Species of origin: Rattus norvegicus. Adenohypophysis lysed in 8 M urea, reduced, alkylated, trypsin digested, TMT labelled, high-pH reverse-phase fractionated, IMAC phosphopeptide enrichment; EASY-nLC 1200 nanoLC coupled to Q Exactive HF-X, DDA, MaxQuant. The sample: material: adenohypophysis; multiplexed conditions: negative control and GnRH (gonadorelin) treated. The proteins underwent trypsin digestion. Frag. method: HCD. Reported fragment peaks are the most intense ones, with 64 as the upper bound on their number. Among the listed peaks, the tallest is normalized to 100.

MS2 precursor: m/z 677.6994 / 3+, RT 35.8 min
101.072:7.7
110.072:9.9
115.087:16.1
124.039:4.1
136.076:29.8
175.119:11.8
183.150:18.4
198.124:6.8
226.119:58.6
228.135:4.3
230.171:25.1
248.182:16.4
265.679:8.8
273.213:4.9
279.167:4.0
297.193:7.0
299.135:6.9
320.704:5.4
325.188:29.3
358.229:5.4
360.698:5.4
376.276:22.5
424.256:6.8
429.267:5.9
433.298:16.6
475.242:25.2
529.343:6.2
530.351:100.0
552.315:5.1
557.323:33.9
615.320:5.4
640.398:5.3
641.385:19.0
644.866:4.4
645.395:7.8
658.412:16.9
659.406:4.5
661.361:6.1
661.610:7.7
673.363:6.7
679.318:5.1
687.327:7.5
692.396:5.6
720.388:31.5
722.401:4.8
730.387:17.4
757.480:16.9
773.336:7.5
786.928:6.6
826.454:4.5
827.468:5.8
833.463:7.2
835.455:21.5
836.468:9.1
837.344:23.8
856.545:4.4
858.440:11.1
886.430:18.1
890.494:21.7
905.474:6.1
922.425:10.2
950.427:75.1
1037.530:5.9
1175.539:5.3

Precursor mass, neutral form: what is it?
2030.076 Da. Working: subtract the proton mass 1.00728 from the m/z, then multiply by 3.

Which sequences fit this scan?
[TMT6plex]-M[Oxidation]ADC[Carbamidomethyl]GGLPQVVQPGK[TMT6plex], 0.99

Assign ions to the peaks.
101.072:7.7 imm Q
110.072:9.9 none
115.087:16.1 none
124.039:4.1 none
136.076:29.8 none
175.119:11.8 none
183.150:18.4 none
198.124:6.8 none
226.119:58.6 none
228.135:4.3 int(GGL)
230.171:25.1 intact tag
248.182:16.4 none
265.679:8.8 y3++
273.213:4.9 none
279.167:4.0 none
297.193:7.0 none
299.135:6.9 none
320.704:5.4 none
325.188:29.3 int(PQV)
358.229:5.4 none
360.698:5.4 none
376.276:22.5 y1
424.256:6.8 int(PQVV)
429.267:5.9 none
433.298:16.6 y2
475.242:25.2 none
529.343:6.2 none
530.351:100.0 y3
552.315:5.1 int(PQVVQ)
557.323:33.9 none
615.320:5.4 none
640.398:5.3 y4-H2O
641.385:19.0 y4-NH3
644.866:4.4 none
645.395:7.8 none
658.412:16.9 y4
659.406:4.5 none
661.361:6.1 none
661.610:7.7 none
673.363:6.7 none
679.318:5.1 none
687.327:7.5 none
692.396:5.6 none
720.388:31.5 none
722.401:4.8 none
730.387:17.4 none
757.480:16.9 y5
773.336:7.5 none
786.928:6.6 none
826.454:4.5 none
827.468:5.8 none
833.463:7.2 none
835.455:21.5 none
836.468:9.1 none
837.344:23.8 b6
856.545:4.4 y6
858.440:11.1 none
886.430:18.1 b7-CH4SO
890.494:21.7 none
905.474:6.1 none
922.425:10.2 none
950.427:75.1 b7
1037.530:5.9 none
1175.539:5.3 b9
Another precursor seems to contribute: [TMT6plex]-QAQYLGM[Oxidation]PINGPFK[TMT6plex]PDHYR (4+, m/z 677.36): 175.119 (y1), 429.267 (b2), 475.242 (y3), 557.323 (b3), 720.388 (b4), 890.494 (b6), 1037.530 (b7)